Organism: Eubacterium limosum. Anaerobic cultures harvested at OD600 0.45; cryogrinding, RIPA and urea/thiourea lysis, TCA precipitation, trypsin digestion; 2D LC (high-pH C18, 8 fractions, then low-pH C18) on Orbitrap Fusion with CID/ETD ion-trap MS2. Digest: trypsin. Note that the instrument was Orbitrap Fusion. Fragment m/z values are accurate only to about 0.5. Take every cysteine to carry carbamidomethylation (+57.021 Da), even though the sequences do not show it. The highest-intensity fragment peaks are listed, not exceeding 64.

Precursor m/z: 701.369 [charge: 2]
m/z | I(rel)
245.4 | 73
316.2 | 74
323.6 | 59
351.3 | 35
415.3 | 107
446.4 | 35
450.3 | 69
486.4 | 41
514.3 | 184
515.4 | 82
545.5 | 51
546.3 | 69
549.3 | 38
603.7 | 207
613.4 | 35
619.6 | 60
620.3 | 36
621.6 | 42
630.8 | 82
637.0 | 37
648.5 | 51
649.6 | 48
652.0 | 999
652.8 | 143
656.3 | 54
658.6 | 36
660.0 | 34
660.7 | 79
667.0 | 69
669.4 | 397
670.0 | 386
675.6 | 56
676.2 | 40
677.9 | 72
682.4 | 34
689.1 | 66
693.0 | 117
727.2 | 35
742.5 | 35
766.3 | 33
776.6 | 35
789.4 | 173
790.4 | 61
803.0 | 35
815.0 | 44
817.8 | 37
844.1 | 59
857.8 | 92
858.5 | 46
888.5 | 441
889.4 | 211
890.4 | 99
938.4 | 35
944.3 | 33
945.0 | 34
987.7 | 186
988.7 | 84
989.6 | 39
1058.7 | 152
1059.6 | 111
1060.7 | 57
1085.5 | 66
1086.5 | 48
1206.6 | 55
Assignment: VPM(ox)AVVEDVEVAK (confidence 99%)
Elemental formula: C61H104N14O21S
Bond coverage: 10 of 12
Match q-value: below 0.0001
Neutral mass: 1400.723 Da
Order not fixed by the main ion series: V11-K13
Marked peaks:
ion	m/z
y12²⁺	652.0
y8	888.5
y8 iso1	889.4
y11²⁺	603.7
y9	987.7
b5	514.3
y7	789.4
y10	1058.7
y10 iso1	1059.6
b4	415.3
y9 iso1	988.7
b5 iso1	515.4
a3	316.2
b10	1085.5
y7 iso1	790.4
y5	545.5
b10 iso1	1086.5
a5	486.4
b7	742.5
b6	613.4
y4	446.4